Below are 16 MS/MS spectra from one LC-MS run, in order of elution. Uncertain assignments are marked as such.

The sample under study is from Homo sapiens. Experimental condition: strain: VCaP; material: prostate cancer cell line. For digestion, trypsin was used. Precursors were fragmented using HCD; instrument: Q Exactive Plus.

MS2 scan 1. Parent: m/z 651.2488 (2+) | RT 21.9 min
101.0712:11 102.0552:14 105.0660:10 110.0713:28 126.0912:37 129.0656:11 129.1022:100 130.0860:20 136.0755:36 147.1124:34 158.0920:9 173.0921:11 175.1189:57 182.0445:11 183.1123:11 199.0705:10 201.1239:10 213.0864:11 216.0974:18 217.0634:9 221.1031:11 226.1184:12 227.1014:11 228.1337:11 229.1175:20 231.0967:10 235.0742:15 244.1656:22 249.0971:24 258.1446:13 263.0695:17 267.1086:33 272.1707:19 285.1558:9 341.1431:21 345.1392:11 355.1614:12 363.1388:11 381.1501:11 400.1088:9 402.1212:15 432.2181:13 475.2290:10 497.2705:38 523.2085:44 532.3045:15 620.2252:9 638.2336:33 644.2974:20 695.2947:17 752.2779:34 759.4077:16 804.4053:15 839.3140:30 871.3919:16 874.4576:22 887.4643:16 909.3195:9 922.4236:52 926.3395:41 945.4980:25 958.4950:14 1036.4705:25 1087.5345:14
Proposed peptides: {"IDM[+15.9949]SSNN[+0.9840]GC[+57.0215]MR": 0.98}
Ions assigned:
175.1189 y1
523.2085 y4
638.2336 y5
752.2779 y6
839.3140 y7
926.3395 y8
229.1175 b2
158.0920 y1-NH3
909.3195 y8-NH3
201.1239 a2

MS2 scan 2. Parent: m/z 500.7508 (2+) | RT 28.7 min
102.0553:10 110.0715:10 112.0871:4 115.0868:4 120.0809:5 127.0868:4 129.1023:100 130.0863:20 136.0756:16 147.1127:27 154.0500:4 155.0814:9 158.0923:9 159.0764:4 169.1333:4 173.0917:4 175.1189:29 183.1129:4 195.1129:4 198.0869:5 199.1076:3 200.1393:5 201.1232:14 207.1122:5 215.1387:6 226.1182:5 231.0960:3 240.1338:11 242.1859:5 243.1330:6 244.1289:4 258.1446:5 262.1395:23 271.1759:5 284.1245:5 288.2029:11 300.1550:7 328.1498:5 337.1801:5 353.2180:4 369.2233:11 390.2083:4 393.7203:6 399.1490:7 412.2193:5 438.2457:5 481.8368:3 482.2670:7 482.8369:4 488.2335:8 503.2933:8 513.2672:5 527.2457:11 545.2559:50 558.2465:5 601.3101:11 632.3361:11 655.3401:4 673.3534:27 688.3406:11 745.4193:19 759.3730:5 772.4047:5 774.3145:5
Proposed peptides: {"[+27.9949]-ADIKGPEDK": 0.90}
Ions assigned:
147.1127 y1
262.1395 y2
488.2335 y4
545.2559 y5
673.3534 y6
337.1801 y6++
393.7203 y7++
328.1498 b3
513.2672 b5
129.1023 y1-H2O
130.0863 y1-NH3
244.1289 y2-H2O
527.2457 y5-H2O
655.3401 y6-H2O
300.1550 a3
284.1245 int GPE
399.1490 int GPED
412.2193 int KGPE
102.0553 immonium E

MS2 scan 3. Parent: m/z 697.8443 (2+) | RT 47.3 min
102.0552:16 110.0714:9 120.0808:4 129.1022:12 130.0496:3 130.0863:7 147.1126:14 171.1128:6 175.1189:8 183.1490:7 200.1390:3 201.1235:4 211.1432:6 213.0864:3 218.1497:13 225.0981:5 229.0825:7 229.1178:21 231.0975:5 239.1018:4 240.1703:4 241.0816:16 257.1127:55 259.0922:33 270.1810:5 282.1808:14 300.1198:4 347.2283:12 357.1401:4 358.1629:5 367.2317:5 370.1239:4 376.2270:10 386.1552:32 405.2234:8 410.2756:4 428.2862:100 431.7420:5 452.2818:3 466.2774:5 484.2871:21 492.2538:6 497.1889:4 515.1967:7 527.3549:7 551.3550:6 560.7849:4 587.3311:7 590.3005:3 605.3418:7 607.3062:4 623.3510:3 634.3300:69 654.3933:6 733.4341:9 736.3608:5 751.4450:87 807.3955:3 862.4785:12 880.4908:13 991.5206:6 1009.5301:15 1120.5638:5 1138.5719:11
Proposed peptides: {"[+27.9949]-EVEEEPGIHSLK": 0.85}
Ions assigned:
147.1126 y1
347.2283 y3
484.2871 y4
654.3933 y6
751.4450 y7
376.2270 y7++
880.4908 y8
1009.5301 y9
1138.5719 y10
257.1127 b2
386.1552 b3
515.1967 b4
129.1022 y1-H2O
130.0863 y1-NH3
466.2774 y4-H2O
733.4341 y7-H2O
862.4785 y8-H2O
431.7420 y8-H2O++
991.5206 y9-H2O
1120.5638 y10-H2O
560.7849 y10-H2O++
239.1018 b2-H2O
497.1889 b4-H2O
130.0496 a1
229.1178 a2
358.1629 a3
171.1128 int GI
201.1235 int SL
225.0981 int HS
231.0975 int EE-CO
241.0816 int EE-H2O
259.0922 int EE
405.2234 int PGIH
492.2538 int PGIHS
605.3418 int PGIHSL
102.0552 immonium E
110.0714 immonium H

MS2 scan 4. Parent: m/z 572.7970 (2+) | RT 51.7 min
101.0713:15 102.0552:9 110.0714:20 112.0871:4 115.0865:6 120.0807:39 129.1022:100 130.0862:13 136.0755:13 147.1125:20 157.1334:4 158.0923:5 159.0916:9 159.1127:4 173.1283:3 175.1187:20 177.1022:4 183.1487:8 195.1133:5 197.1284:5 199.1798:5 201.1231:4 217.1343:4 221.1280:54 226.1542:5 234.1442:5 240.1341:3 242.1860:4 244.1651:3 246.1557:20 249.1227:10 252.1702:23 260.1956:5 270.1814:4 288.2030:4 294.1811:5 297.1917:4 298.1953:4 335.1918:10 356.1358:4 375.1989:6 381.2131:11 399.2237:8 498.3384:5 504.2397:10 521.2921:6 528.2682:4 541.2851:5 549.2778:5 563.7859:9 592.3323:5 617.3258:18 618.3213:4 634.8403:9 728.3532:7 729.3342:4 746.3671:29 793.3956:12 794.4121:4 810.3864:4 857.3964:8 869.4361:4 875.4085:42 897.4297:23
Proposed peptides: {"[+27.9949]-LKEELEEAR": 0.90}
Ions assigned:
175.1187 y1
246.1557 y2
375.1989 y3
504.2397 y4
617.3258 y5
746.3671 y6
875.4085 y7
270.1814 b2
399.2237 b3
528.2682 b4
158.0923 y1-NH3
728.3532 y6-H2O
729.3342 y6-NH3
857.3964 y7-H2O
252.1702 b2-H2O
381.2131 b3-H2O
242.1860 a2
563.7859 precursor-H2O++
102.0552 immonium E
112.0871 immonium R-NH3

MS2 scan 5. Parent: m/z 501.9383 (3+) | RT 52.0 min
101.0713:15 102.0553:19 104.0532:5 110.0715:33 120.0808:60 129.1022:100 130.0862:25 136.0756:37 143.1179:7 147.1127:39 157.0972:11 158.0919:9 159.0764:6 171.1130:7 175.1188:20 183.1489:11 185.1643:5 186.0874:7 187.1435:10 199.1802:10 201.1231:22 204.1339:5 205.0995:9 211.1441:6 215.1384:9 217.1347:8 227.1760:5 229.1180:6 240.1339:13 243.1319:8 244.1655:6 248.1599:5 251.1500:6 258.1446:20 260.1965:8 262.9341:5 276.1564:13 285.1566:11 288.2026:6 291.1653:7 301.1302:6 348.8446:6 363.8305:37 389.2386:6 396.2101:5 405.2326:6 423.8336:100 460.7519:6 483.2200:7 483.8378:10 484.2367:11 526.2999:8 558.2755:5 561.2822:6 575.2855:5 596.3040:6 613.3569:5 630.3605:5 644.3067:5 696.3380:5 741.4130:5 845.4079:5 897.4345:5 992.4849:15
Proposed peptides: {"KVNAVFEW[+31.9898]HITK": 0.35, "TVNTKKDSESAPVK": 0.15}
The fragments do not clearly separate these candidates.
Ions assigned (top candidate):
147.1127 y1
248.1599 y2
845.4079 y6
992.4849 y7
129.1022 y1-H2O
130.0862 y1-NH3
211.1441 b2-NH3
285.1566 int VNA
102.0553 immonium E
110.0715 immonium H
120.0808 immonium F

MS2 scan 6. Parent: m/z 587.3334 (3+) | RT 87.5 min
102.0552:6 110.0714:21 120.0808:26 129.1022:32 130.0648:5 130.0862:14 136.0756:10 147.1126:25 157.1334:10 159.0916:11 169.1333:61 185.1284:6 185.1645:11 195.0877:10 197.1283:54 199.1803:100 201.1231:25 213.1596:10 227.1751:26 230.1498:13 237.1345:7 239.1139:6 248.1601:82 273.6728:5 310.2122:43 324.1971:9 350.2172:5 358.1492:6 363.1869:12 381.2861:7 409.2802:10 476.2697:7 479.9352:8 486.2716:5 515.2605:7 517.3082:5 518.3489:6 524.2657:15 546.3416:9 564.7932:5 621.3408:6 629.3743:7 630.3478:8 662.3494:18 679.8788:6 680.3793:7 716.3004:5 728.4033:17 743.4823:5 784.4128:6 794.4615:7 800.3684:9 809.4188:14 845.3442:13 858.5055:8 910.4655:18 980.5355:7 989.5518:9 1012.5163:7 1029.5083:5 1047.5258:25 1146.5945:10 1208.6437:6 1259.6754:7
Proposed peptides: {"KIYDFLIREGYITK isolated at M+1": 0.30, "ESIAEHKPHIDKLLK isolated at M+2": 0.20}
The fragments do not clearly separate these candidates.
Ions assigned (top candidate):
147.1126 y1
248.1601 y2
129.1022 y1-H2O
130.0862 y1-NH3
230.1498 y2-H2O
102.0552 immonium E
120.0808 immonium F
136.0756 immonium Y

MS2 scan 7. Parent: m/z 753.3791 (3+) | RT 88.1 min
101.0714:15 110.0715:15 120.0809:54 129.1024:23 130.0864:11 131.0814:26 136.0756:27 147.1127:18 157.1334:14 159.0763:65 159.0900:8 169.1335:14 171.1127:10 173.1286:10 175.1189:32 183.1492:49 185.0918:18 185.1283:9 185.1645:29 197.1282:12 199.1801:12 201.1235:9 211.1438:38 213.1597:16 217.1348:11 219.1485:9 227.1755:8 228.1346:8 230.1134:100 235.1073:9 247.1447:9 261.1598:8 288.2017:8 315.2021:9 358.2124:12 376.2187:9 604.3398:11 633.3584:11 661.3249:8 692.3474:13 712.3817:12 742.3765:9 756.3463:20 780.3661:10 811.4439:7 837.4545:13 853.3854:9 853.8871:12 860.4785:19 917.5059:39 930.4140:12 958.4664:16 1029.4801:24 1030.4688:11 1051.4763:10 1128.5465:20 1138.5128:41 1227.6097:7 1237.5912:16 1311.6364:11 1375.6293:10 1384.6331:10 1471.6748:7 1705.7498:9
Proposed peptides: {"SAALPIFSSFVSNW[+31.9898]DEATKR": 0.85}
Ions assigned:
175.1189 y1
604.3398 y5
1051.4763 y8
1138.5128 y9
1237.5912 y10
1384.6331 y11
1471.6748 y12
853.3854 y14++
958.4664 y16++
159.0763 b2
230.1134 b3
131.0814 a2
358.2124 int PIF
120.0809 immonium F
159.0900 immonium W
853.8871 y14++ M+1

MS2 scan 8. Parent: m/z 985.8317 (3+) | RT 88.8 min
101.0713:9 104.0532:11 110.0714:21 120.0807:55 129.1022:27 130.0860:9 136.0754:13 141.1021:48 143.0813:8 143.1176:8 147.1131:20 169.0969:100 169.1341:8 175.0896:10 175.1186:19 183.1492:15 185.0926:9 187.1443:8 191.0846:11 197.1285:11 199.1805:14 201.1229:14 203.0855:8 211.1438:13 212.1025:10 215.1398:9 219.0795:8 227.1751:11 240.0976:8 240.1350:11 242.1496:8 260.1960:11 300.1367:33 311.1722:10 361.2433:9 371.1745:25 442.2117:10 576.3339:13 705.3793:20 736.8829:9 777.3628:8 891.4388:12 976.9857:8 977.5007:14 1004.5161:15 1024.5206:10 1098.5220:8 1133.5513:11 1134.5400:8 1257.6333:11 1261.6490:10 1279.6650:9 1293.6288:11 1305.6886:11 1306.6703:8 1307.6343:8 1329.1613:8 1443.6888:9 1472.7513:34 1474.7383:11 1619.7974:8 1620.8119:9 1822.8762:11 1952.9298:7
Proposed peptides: {"PAMAATSFILMTTFPNKELADESQTLK": 0.99}
Ions assigned:
147.1131 y1
260.1960 y2
361.2433 y3
576.3339 y5
705.3793 y6
891.4388 y8
1004.5161 y9
1133.5513 y10
1261.6490 y11
1472.7513 y13
736.8829 y13++
1619.7974 y14
1952.9298 y17
976.9857 y17++
1257.6333 y22++
169.0969 b2
300.1367 b3
371.1745 b4
442.2117 b5
777.3628 b8
129.1022 y1-H2O
130.0860 y1-NH3
1024.5206 b19-NH3++
141.1021 a2
143.0813 int AA
175.0896 int AM-CO
187.1443 int TL-CO
197.1285 int TL-H2O
199.1805 int IL-CO
203.0855 int AM
212.1025 int PN
215.1398 int TL
227.1751 int IL
101.0713 immonium Q
104.0532 immonium M
120.0807 immonium F
1620.8119 y14 M+1

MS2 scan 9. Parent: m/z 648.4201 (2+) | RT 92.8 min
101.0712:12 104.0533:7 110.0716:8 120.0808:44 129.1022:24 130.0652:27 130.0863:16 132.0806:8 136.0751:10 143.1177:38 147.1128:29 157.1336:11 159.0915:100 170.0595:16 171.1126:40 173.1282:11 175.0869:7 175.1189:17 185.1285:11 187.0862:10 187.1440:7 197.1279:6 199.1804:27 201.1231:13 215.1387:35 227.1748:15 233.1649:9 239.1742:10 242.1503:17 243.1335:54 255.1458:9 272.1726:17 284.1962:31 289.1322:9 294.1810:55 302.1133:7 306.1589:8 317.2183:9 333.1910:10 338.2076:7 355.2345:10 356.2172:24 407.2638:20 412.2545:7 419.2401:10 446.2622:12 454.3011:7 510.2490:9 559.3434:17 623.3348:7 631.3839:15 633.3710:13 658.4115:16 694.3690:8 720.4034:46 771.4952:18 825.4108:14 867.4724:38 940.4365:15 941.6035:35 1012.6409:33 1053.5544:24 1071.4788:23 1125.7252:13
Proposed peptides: {"AVIAGLIVLEGLK": 0.99}
Ions assigned:
147.1128 y1
317.2183 y3
446.2622 y4
559.3434 y5
658.4115 y6
771.4952 y7
941.6035 y9
1012.6409 y10
1125.7252 y11
171.1126 b2
284.1962 b3
355.2345 b4
412.2545 b5
129.1022 y1-H2O
130.0863 y1-NH3
143.1177 a2
242.1503 int IAG

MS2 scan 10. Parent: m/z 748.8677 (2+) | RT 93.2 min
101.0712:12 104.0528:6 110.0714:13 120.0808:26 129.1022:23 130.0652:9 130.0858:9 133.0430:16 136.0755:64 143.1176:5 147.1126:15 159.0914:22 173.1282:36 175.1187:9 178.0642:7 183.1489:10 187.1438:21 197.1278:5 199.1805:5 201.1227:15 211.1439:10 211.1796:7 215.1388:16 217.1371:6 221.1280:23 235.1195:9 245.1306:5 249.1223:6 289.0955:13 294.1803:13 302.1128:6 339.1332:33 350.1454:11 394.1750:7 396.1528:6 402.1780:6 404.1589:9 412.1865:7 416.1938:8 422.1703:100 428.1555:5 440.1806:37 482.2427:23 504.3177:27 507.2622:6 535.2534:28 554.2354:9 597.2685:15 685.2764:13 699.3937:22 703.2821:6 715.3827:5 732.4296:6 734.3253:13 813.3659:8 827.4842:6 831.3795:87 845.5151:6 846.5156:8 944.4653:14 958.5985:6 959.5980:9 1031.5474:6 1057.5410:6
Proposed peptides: {"[+27.9949]-FYTLIPHDFGMK": 0.85}
Ions assigned:
147.1126 y1
482.2427 y4
597.2685 y5
734.3253 y6
831.3795 y7
416.1938 y7++
944.4653 y8
1057.5410 y9
339.1332 b2
440.1806 b3
129.1022 y1-H2O
130.0858 y1-NH3
813.3659 y7-H2O
422.1703 b3-H2O
535.2534 b4-H2O
412.1865 a3
183.1489 int IP-CO
187.1438 int TL-CO
197.1278 int TL-H2O
211.1439 int IP
215.1388 int TL
235.1195 int PH
350.1454 int PHD
554.2354 int PHDFG
685.2764 int PHDFGM
104.0528 immonium M
110.0714 immonium H
120.0808 immonium F
136.0755 immonium Y

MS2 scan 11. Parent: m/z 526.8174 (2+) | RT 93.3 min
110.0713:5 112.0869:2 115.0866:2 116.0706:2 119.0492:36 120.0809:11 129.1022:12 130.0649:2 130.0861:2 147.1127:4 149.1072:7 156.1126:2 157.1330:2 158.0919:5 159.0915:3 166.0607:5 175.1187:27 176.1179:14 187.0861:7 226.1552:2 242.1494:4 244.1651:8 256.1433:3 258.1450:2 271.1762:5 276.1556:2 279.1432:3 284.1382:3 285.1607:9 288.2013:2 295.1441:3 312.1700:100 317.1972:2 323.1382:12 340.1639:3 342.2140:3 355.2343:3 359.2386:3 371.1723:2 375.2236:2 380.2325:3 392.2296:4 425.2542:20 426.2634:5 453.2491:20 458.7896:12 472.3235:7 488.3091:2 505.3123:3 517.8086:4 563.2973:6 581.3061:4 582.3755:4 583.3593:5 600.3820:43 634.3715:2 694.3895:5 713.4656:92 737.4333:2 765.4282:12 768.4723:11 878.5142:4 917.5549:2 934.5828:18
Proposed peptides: {"KVNE[-18.0106]QLALR": 0.85}
Ions assigned:
175.1187 y1
288.2013 y2
359.2386 y3
472.3235 y4
600.3820 y5
342.2140 b3
453.2491 b4
581.3061 b5
694.3895 b6
765.4282 b7
878.5142 b8
158.0919 y1-NH3
271.1762 y2-NH3
583.3593 y5-NH3
563.2973 b5-H2O
425.2542 a4
737.4333 a7
517.8086 precursor-H2O++
112.0869 immonium R-NH3

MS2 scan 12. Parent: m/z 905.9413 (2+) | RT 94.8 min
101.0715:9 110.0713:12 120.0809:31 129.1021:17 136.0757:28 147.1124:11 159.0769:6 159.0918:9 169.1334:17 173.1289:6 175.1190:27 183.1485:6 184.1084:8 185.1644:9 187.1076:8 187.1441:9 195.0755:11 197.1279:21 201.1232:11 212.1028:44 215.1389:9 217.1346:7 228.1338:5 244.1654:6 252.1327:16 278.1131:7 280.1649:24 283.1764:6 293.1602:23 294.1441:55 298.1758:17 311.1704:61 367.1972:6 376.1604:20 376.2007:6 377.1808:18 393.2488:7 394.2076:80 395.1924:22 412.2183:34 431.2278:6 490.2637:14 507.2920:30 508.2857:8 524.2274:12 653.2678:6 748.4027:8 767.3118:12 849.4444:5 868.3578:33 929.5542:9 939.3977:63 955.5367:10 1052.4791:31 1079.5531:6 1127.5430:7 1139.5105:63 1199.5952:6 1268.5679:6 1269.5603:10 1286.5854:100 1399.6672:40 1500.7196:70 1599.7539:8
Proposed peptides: {"NPVTIFSLATNEMW[+31.9898]R": 0.85}
Ions assigned:
175.1190 y1
524.2274 y3
653.2678 y4
767.3118 y5
868.3578 y6
939.3977 y7
1052.4791 y8
1139.5105 y9
1286.5854 y10
1399.6672 y11
1500.7196 y12
212.1028 b2
311.1704 b3
412.2183 b4
376.1604 y2-NH3
1268.5679 y10-H2O
1269.5603 y10-NH3
195.0755 b2-NH3
293.1602 b3-H2O
294.1441 b3-NH3
394.2076 b4-H2O
395.1924 b4-NH3
507.2920 b5-H2O
184.1084 a2
283.1764 a3
169.1334 int PV-CO
173.1289 int VT-CO
187.1441 int TI-CO
197.1279 int PV
201.1232 int VT
215.1389 int TI
280.1649 int PVT-H2O
298.1758 int PVT
120.0809 immonium F
159.0918 immonium W

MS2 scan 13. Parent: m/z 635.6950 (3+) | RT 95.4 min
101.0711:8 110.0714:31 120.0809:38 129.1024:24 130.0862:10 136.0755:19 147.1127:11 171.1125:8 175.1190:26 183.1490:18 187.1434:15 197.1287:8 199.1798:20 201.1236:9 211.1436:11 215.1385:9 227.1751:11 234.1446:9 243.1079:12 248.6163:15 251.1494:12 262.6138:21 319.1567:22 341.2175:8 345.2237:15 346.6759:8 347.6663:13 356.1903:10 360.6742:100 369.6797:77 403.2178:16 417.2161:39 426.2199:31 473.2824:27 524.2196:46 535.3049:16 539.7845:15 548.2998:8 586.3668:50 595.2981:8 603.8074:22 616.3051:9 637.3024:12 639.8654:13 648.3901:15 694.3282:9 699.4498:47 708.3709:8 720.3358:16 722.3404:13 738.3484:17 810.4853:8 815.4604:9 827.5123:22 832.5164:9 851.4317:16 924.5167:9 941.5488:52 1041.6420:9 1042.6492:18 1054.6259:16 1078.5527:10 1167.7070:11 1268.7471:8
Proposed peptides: {"[+27.9949]-RDSHLTLLNQLLQGLR": 0.80}
Ions assigned:
175.1190 y1
345.2237 y3
473.2824 y4
586.3668 y5
699.4498 y6
827.5123 y7
941.5488 y8
1054.6259 y9
1167.7070 y10
1268.7471 y11
524.2196 b4
262.6138 b4++
637.3024 b5
319.1567 b5++
738.3484 b6
369.6797 b6++
851.4317 b7
426.2199 b7++
1078.5527 b9
539.7845 b9++
603.8074 b10++
810.4853 y7-NH3
924.5167 y8-NH3
720.3358 b6-H2O
360.6742 b6-H2O++
417.2161 b7-H2O++
595.2981 b10-NH3++
171.1125 int GL
187.1434 int LT-CO
197.1287 int LT-H2O
199.1798 int LL-CO
215.1385 int LT
227.1751 int LL
243.1079 int NQ
251.1494 int HL
341.2175 int LLN
356.1903 int LNQ
101.0711 immonium Q
110.0714 immonium H

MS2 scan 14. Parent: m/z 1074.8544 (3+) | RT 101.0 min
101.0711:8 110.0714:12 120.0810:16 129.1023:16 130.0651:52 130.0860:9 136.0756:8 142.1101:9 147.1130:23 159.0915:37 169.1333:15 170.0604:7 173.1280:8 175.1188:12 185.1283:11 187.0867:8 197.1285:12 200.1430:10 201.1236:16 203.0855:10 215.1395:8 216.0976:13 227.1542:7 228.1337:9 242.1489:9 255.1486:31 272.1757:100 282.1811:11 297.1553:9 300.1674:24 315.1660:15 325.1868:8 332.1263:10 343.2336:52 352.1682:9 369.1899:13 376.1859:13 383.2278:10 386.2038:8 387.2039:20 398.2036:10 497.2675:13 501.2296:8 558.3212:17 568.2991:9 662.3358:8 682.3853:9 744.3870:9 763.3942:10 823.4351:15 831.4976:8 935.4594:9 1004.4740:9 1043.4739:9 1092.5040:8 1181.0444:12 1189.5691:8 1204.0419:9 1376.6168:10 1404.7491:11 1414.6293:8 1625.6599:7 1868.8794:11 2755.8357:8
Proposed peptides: {"WISLNTVALVTDNAVYHW[+31.9898]SM[+15.9949]EGESQPVK": 0.35}
Ions assigned:
147.1130 y1
343.2336 y3
558.3212 y5
744.3870 y7
1625.6599 y13
300.1674 b2
387.2039 b3
1376.6168 b24++
129.1023 y1-H2O
130.0860 y1-NH3
369.1899 b3-H2O
272.1757 a2
297.1553 int SLN-H2O
315.1660 int SLN
325.1868 int QPV
386.2038 int NTVA
101.0711 immonium Q
110.0714 immonium H
136.0756 immonium Y
159.0915 immonium W

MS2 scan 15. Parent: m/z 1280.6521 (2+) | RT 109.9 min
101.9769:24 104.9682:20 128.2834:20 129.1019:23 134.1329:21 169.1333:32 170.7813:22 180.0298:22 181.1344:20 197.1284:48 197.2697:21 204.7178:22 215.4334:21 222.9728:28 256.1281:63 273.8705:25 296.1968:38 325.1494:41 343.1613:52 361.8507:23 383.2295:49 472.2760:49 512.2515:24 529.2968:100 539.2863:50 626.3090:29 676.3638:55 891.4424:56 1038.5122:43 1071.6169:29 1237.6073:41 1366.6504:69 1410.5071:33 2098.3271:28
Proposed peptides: {"[+27.9949]-NLSPVVSNELLEQAFSQFGPVEK": 0.40}
Ions assigned:
472.2760 y4
529.2968 y5
676.3638 y6
891.4424 y8
1038.5122 y9
1237.6073 y11
1366.6504 y12
256.1281 b2
343.1613 b3
539.2863 b5
129.1019 y1-H2O
325.1494 b3-H2O
169.1333 int PV-CO
197.1284 int PV
296.1968 int PVV
383.2295 int SPVV
626.3090 int PVVSNE

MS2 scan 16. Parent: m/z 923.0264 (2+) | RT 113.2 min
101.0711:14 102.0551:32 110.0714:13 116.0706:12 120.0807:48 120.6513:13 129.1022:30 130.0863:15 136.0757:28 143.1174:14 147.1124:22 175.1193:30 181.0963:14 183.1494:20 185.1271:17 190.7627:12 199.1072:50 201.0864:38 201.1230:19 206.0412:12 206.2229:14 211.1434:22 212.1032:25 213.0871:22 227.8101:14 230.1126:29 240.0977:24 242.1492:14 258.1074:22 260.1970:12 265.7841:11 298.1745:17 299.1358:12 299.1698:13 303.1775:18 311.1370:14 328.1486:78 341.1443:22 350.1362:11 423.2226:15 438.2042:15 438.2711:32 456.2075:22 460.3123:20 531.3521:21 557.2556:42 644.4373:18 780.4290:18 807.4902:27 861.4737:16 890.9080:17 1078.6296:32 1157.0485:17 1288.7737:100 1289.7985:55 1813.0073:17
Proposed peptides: {"[+27.9949]-VAEQTPLSALYLASLIK": 0.90}
Ions assigned:
147.1124 y1
260.1970 y2
460.3123 y4
531.3521 y5
644.4373 y6
807.4902 y7
1078.6296 y10
1288.7737 y12
199.1072 b2
328.1486 b3
456.2075 b4
557.2556 b5
129.1022 y1-H2O
130.0863 y1-NH3
181.0963 b2-H2O
438.2042 b4-H2O
298.1745 int PLS
101.0711 immonium Q
102.0551 immonium E
136.0757 immonium Y